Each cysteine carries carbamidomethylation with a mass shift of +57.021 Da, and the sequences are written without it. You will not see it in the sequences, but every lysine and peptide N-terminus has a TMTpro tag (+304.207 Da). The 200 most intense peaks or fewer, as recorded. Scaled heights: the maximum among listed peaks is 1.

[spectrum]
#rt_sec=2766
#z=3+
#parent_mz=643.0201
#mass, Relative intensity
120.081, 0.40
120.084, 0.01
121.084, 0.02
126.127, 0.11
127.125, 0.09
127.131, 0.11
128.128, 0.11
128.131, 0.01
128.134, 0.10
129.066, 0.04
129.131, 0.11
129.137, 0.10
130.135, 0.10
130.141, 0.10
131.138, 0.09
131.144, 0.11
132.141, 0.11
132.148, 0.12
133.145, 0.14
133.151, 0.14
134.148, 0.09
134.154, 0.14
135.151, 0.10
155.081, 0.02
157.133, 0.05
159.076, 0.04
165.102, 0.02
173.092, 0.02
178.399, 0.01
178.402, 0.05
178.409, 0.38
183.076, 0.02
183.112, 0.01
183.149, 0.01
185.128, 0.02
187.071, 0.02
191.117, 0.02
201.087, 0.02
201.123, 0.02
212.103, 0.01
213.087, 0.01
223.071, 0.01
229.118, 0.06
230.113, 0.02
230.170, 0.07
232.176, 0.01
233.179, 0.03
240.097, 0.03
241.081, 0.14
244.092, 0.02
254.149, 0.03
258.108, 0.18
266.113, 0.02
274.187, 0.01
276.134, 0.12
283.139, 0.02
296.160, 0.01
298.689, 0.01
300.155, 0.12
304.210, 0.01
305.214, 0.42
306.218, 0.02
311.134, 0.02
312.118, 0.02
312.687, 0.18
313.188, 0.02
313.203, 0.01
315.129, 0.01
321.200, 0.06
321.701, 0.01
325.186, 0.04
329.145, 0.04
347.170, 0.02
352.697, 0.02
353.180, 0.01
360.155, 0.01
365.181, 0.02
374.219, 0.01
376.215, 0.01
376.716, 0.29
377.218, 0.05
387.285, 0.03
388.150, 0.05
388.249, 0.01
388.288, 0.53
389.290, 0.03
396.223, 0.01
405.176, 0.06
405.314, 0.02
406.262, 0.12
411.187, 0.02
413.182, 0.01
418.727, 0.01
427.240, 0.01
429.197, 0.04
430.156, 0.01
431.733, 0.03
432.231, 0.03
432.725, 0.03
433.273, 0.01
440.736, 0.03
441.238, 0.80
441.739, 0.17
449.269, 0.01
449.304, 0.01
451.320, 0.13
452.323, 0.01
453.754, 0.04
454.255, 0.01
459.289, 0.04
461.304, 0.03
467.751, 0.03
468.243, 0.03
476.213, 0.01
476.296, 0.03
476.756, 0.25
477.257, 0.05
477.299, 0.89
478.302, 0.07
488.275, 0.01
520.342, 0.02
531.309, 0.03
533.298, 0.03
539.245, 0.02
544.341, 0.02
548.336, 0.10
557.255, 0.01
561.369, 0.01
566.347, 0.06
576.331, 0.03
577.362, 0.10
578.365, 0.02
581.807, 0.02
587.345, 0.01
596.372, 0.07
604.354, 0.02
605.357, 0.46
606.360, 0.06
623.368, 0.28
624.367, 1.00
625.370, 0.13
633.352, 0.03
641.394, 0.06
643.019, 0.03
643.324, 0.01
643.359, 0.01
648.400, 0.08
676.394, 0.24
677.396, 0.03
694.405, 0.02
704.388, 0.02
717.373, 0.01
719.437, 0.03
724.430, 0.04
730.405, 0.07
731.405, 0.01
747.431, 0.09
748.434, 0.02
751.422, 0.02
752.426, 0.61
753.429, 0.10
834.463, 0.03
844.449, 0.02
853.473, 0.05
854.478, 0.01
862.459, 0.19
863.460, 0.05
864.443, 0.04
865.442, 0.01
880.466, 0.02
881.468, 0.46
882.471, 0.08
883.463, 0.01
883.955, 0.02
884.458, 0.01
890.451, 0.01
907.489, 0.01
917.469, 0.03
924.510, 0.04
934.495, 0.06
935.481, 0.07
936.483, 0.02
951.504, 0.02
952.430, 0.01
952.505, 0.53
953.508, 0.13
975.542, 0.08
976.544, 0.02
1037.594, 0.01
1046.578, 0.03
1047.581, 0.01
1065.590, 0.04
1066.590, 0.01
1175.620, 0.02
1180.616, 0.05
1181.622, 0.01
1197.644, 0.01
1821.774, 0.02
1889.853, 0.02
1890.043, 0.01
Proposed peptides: unknown
Measured neutral mass: 1926.038 Da

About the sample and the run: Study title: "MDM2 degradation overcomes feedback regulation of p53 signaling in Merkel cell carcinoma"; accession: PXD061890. The sample derives from Homo sapiens. The protein sample was treated with trypsin for digestion. The fragmentation method was HCD, and the measurements were made on Orbitrap Fusion Lumos.